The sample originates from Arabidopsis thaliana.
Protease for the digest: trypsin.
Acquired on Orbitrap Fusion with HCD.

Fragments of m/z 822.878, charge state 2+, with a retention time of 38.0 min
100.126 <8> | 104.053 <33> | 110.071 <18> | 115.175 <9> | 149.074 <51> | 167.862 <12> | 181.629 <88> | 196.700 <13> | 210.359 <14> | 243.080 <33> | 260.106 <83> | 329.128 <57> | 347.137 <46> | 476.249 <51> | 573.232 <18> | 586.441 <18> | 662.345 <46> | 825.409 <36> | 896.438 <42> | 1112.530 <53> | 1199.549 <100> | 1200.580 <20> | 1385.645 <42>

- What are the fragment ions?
  imm(M) 104.053
b2-NH3 243.080
b2 260.106
b3-H2O 329.128
b3 347.137
y4 476.249
y6 662.345
y7 825.409
y8 896.438
y11 1199.549
y13 1385.645

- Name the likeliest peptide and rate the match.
  MQSVSSEAYSVNSQK (prob. 99%)